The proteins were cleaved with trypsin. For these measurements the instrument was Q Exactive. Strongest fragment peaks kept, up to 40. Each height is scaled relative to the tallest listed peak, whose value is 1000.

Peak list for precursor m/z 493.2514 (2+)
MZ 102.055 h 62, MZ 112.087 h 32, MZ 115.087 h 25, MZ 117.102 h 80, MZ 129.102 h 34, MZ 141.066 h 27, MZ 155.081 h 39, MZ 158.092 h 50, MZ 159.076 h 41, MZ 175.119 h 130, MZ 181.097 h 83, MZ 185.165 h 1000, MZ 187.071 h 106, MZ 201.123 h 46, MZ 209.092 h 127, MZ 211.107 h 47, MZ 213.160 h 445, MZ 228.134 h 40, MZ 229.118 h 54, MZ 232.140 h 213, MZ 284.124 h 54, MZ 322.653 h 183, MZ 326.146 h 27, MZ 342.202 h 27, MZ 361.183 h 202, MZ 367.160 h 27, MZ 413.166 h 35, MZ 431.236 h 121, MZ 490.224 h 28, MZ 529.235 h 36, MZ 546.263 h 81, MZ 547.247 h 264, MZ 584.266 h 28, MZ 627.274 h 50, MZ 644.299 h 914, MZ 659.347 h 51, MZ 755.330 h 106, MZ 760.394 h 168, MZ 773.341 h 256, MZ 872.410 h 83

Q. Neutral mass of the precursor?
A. The neutral mass is 984.488 Da, from (m/z − 1.00728) × 2.

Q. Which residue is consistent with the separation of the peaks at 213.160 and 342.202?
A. That is a gap of 129.042, so it matches glutamate (E) (residue mass 129.043).

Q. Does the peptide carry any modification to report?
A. No modification to report.

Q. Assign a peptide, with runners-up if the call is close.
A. IVEPGEEGR
Chance of being right: 0.99

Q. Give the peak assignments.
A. y1 = 175.119, y2 = 232.140, y3 = 361.183, y4 = 490.224, y5 = 547.247, y6 = 644.299, y6^2 = 322.653, y7 = 773.341, y8 = 872.410, b2 = 213.160, b3 = 342.202, y1-NH3 = 158.092, y5-H2O = 529.235, y6-NH3 = 627.274, y7-H2O = 755.330, a2 = 185.165, int(PG) = 155.081, int(GE-CO) = 159.076, int(GE) = 187.071, int(VE-CO) = 201.123, int(VE-H2O) = 211.107, int(VE) = 229.118, int(EPG) = 284.124, int(EPGE) = 413.166, E immonium = 102.055, R-NH3 immonium = 112.087

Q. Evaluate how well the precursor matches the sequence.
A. Theoretical m/z 493.2511; mass error +0.6 ppm.

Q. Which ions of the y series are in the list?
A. y1, y2, y3, y4, y5, y6, y7 and y8.